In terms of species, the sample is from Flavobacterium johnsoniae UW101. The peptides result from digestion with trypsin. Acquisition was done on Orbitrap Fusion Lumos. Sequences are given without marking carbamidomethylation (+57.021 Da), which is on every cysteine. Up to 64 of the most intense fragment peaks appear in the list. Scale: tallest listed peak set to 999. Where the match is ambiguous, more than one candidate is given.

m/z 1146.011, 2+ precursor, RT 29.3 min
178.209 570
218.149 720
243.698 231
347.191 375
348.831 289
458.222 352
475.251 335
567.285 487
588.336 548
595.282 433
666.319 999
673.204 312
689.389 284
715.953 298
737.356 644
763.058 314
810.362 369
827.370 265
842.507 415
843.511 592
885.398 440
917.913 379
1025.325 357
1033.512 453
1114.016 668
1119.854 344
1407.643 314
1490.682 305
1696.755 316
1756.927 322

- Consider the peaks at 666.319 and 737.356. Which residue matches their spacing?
  The match is alanine (A): gap 71.037, residue mass 71.037.

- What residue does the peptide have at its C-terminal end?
  K = lysine.

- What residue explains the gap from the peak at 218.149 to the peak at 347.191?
  gap=129.042; residue=glutamate (E); residue mass=129.043

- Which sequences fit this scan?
  SLEQHAAM[+15.9949]CVDNTETLQEAK
Certainty: near certain, 99%

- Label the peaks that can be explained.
  - y2, 218.149
- y3, 347.191
- b4, 458.222
- y4, 475.251
- a5, 567.285
- y5, 588.336
- b5, 595.282
- b6, 666.319
- y6, 689.389
- b7, 737.356
- y9, 1033.512
- precursor-CH4SO++, 1114.016
- y12, 1407.643
- y13-CH4SO, 1490.682
- y15, 1696.755

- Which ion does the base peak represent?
  Ion: b6. m/z: 666.319. Corresponds to the first 6 residues (SLEQHA), charge 1+.

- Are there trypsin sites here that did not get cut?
  Count: 0.

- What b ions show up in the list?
  b4, b5, b6 and b7.